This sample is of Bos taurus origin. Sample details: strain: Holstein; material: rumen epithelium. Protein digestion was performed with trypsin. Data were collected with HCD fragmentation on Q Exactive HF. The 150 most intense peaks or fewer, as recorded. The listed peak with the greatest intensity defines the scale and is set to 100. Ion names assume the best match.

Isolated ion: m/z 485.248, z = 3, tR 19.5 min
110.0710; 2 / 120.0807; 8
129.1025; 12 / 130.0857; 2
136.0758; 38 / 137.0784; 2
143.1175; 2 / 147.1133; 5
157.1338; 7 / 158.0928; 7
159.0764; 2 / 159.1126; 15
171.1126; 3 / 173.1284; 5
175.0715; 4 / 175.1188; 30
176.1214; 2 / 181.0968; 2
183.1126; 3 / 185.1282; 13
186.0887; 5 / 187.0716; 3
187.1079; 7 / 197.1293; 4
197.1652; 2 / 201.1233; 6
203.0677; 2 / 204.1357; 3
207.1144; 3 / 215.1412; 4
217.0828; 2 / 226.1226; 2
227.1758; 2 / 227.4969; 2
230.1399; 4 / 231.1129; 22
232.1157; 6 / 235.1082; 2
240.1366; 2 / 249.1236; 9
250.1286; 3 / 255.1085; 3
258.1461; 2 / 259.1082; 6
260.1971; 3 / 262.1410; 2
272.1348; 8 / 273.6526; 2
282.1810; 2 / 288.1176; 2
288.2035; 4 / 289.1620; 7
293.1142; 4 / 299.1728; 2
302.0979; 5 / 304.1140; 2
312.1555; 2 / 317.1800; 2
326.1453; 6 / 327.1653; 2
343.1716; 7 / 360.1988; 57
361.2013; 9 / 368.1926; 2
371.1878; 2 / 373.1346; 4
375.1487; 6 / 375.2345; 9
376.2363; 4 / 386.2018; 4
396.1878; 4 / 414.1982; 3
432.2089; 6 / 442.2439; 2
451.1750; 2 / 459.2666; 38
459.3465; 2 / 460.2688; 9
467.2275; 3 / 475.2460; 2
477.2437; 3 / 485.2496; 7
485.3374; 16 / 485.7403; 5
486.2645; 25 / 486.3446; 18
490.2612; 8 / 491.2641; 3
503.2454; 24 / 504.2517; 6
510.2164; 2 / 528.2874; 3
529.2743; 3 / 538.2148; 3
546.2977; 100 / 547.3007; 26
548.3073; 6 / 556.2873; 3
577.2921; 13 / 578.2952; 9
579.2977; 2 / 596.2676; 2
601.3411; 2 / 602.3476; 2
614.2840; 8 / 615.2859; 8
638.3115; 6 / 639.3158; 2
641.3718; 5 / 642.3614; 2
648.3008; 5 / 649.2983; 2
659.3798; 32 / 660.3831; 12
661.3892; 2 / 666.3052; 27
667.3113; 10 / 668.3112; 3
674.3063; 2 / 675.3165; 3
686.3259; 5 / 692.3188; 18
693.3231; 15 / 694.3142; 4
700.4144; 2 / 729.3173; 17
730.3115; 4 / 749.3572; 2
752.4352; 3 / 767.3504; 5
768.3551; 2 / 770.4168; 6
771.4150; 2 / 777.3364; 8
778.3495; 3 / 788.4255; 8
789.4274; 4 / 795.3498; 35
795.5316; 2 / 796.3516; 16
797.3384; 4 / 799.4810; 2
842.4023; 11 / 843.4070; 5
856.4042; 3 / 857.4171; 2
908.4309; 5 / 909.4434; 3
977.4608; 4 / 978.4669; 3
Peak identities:
175.12: y1 +R
289.16: y2 +N
360.20: y3 +A
459.27: y4 +V
230.14: y4^2
546.30: y5 +S
273.65: y5^2
659.38: y6 +L
788.43: y7 +E
317.18: b3 +KST
432.21: b4 +D
503.25: b5 +A
666.31: b6 +Y
795.35: b7 +E
908.43: b8 +L
158.09: y1-NH3
272.13: y2-NH3
343.17: y3-NH3
442.24: y4-NH3
528.29: y5-H2O
529.27: y5-NH3
641.37: y6-H2O
642.36: y6-NH3
770.42: y7-H2O
386.20: y7-NH3^2
299.17: b3-H2O
414.20: b4-H2O
648.30: b6-H2O
777.34: b7-H2O
977.46: b9-H2O
638.31: a6
767.35: a7
485.25: precursor^3
143.12: internal VA-CO
159.08: internal DA-CO
159.11: internal SV-CO
171.11: internal VA
173.13: internal LS-CO
183.11: internal LS-H2O
186.09: internal AN
187.07: internal DA
187.11: internal SV
201.12: internal LS
207.11: internal AY-CO
217.08: internal TD
235.11: internal AY
258.15: internal SVA
288.12: internal TDA
293.11: internal YE
304.11: internal STD
375.15: internal STDA
136.08: Imm-Y
137.08: Imm-Y isotope
176.12: y1 isotope
361.20: y3 isotope
460.27: y4 isotope
504.25: b5 isotope
547.30: y5 isotope
548.31: y5 2nd isotope
639.32: a6 isotope
649.30: b6-H2O isotope
660.38: y6 isotope
661.39: y6 2nd isotope
667.31: b6 isotope
668.31: b6 2nd isotope
768.36: a7 isotope
771.42: y7-H2O isotope
789.43: y7 isotope
796.35: b7 isotope
978.47: b9-H2O isotope
Suggested sequence: KSTDAYELSVANR, high
Mods: none; Chemical formula: C61H100N18O23; Matched intensity: 62%; Bond coverage: 10 of 12; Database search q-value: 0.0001
Apparently also in the isolation window: EFDSDSLR/2 at m/z 484.72, with y2 288.20, y3 375.23, y4 490.26, y5 577.29, y6 692.32